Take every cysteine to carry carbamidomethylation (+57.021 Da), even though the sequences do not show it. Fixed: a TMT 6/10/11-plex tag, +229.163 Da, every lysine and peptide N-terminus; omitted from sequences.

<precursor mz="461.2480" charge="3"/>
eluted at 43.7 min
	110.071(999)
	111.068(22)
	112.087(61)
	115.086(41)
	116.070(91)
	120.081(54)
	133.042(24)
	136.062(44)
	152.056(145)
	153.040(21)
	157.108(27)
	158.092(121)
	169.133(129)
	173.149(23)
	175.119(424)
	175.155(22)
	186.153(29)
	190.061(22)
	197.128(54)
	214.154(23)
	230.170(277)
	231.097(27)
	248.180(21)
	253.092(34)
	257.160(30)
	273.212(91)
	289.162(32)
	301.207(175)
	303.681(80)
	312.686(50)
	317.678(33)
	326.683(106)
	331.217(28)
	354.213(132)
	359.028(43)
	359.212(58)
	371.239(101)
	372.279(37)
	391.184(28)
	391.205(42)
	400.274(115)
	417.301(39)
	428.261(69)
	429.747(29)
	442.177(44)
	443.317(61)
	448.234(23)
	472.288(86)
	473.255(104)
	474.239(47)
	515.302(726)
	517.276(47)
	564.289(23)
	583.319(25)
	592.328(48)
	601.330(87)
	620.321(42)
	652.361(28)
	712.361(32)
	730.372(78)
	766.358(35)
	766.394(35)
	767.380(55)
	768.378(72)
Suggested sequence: AVDHEETPVR
Estimated confidence: 99%
Runners-up: -
Modifications: only the fixed ones | Molecular formula: C56[13C]4H97N16[15N]O20 | Precursor error: +1.5 ppm | Matched intensity: 71% | Protein: Discoidin, CUB and LCCL domain-containing protein 2 (DCBLD2, Q96PD2) | Species: Homo sapiens
Labelled peaks: imm H = 110.071; b3+ = 515.302; y1+ = 175.119; intact tag = 230.170; b1+ = 301.207; y3-NH3+ = 354.213; int(PV-CO) = 169.133; y1-NH3+ = 158.092; b2+ = 400.274; b4++ = 326.683; y3+ = 371.239; a1+ = 273.212; y5+ = 601.330; y4+ = 472.288; y6+ = 730.372; imm R-NH3 = 112.087; int(PV) = 197.128; b5++ = 391.205; a2+ = 372.279; int(DH) = 253.092; b4-H2O++ = 317.678; y6-H2O+ = 712.361; y2-NH3+ = 257.160; b4+ = 652.361; y1-H2O+ = 157.108; int(ET) = 231.097; y5-H2O+ = 583.319

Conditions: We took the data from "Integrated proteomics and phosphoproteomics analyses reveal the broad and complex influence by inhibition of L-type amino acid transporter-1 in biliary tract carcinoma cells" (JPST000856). The sample was prepared from Homo sapiens. The sample: strain: HuCCT1; material: biliary tract cancer cells; extract: whole proteome. Protease for the digest: trypsin. MS instrument: Q Exactive.